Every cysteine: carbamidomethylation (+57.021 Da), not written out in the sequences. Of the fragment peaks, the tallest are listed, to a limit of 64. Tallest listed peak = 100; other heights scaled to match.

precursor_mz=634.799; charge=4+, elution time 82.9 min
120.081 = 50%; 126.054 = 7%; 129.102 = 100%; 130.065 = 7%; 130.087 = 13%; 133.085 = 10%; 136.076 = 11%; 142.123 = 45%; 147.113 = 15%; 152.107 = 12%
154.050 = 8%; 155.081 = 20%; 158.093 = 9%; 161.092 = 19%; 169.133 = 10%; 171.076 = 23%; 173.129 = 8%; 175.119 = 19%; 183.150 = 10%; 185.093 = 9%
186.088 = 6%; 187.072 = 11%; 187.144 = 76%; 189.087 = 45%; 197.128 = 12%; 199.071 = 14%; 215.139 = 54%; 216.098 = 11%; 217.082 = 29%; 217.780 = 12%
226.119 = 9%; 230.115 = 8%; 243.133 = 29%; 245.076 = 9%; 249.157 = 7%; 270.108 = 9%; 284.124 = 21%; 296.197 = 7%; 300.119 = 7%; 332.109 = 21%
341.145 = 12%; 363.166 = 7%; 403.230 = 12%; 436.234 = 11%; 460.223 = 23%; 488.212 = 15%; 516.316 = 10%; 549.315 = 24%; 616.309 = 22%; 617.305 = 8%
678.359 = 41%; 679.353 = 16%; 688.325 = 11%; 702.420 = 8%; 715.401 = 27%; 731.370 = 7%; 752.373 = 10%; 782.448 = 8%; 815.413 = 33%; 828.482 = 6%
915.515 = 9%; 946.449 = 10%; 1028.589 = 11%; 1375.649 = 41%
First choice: ITSEDPGEGFKPSSGTMHELNFR [90%]
Modifications: none | Intensity explained: 42% | Bonds covered: 9 of 22 | Protein match: Acetyl-CoA carboxylase (CUT6, A0A9P8NP38) | Organism: Aspergillus fumigatus
Assigned peaks: {"immonium F": 120.081, "y1-NH3": 158.093, "y1": 175.119, "a2": 187.144, "b2-H2O": 197.128, "b2": 215.139, "int. DPG": 270.108, "int. PGE": 284.124, "int. SED": 332.109, "int. PGEG": 341.145, "y3": 436.234, "int. PGEGF": 488.212, "y4": 549.315, "int. PGEGFK": 616.309, "y5": 678.359, "y12++": 688.325, "y13++": 752.373, "y6": 815.413, "y7": 946.449, "y12": 1375.649}

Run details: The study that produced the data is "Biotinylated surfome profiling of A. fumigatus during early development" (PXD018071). The sample comes from Aspergillus fumigatus CEA10. Surface biotinylation, bead disruption, PBS then SDS extraction, streptavidin enrichment, trypsin/Lys-C digestion, nanoLC Q Exactive HF data-dependent MS2 (Top15), two analytical replicates. Sample details: strain: CEA10; extract: SDS buffer extract. Digestion: trypsin. Instrument for these spectra: Q Exactive HF.